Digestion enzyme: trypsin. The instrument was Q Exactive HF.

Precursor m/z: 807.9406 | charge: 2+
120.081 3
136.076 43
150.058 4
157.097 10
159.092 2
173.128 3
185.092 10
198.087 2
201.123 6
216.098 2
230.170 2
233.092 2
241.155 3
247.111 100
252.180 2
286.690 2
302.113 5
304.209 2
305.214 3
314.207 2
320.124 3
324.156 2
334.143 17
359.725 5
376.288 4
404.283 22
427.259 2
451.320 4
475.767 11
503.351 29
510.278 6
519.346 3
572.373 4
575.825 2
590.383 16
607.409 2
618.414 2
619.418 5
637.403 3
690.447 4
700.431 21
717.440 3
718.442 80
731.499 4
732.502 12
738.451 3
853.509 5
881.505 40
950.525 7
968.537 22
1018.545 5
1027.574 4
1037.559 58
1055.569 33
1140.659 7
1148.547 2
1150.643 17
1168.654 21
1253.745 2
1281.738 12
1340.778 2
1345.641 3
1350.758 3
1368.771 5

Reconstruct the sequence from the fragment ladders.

Precursor m/z 807.9406 at 2+ works out to 1613.867 Da neutral mass.

y series, read from the C-terminus, beginning at water plus a proton (19.018):
y1 150.058: +131.040 = M
y2 247.111: +97.053 = P
y3 334.143: +87.032 = S
MH+ minus the last y ion: 1280.73 = unidentified residues

b series, read from the N-terminus, beginning at a proton (1.007):
b1 404.283: +403.276 = V with the terminal +304.21
b2 503.351: +99.068 = V
b3 590.383: +87.032 = S
b4 718.442: +128.059 = Q
b5 881.505: +163.063 = Y
b6 968.537: +87.032 = S
b7 1055.569: +87.032 = S
b8 1168.654: +113.085 = L/I
b9 1281.738: +113.084 = L/I
b10 1368.771: +87.033 = S
Difference between MH+ less water and the last b ion: 228.09 = a gap, perhaps D + L/I, or E + V, or M + P, or N + N

The matched sequence, [TMTpro]-VVSQYSSLLSPM, has a theoretical mass of 1613.866 Da. Caveat: nothing in these steps tells L from I.

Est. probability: 99%
Peak labels: imm(Y) = 136.076 | y1 = 150.058 | internal SP-28 = 157.097 | internal SL-28 = 173.128 | internal SP = 185.092 | internal SQ-18 = 198.087 | internal SL = 201.123 | internal SQ = 216.098 | y2 = 247.111 | cleaved tag = 305.214 | internal SLL = 314.207 | y3 = 334.143 | a1 = 376.288 | b1 = 404.283 | b2 = 503.351 | b3-18 = 572.373 | b3 = 590.383 | a4 = 690.447 | b4-18 = 700.431 | b4 = 718.442 | a5 = 853.509 | b5 = 881.505 | b6-18 = 950.525 | b6 = 968.537 | a7 = 1027.574 | b7-18 = 1037.559 | b7 = 1055.569 | a8 = 1140.659 | b8-18 = 1150.643 | b8 = 1168.654 | a9 = 1253.745 | b9 = 1281.738 | a10 = 1340.778 | b10-18 = 1350.758 | b10 = 1368.771